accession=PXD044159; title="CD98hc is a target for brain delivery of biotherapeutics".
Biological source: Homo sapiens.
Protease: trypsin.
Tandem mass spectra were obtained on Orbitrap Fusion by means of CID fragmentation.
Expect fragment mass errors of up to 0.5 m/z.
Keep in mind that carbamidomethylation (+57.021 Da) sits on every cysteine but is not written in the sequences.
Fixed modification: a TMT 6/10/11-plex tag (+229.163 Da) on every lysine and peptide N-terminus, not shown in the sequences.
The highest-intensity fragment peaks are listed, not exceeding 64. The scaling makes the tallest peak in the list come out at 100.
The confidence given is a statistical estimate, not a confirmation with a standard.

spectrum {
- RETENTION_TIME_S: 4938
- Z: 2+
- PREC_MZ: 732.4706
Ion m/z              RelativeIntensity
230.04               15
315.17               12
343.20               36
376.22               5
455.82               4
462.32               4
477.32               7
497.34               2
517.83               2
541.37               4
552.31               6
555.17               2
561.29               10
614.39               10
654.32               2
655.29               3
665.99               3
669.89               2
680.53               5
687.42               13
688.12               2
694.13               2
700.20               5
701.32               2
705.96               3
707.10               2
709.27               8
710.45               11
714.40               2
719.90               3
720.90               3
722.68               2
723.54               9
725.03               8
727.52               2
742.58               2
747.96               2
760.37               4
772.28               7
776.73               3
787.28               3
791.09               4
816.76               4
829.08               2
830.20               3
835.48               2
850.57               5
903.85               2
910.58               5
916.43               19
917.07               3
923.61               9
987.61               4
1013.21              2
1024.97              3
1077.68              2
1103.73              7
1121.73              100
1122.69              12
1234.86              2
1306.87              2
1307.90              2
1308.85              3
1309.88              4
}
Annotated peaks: 376.22 (y1 +K) | 477.32 (y2 +T) | 614.39 (y3 +H) | 727.52 (y4 +I) | 923.61 (y6 +PV) | 462.32 (y6^2+) | 1121.73 (y8 +PT) | 561.29 (y8^2+) | 343.20 (b1 +I) | 541.37 (b3 +PT) | 850.57 (b6 +PVI) | 987.61 (b7 +H) | 710.45 (y4-NH3) | 1103.73 (y8-H2O) | 315.17 (a1) | 723.54 (parent-H2O^2+) | 1122.69 (y8 M+1)
Suggested sequence: IPTPVIHTK
Est. probability: 0.99
Runners-up: none
Modified residues: only the fixed ones; Formula: C63[13C]8H120N14[15N]2O16; Matched intensity: 57%; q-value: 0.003; Species: Homo sapiens; Measured neutral mass: 1462.927 Da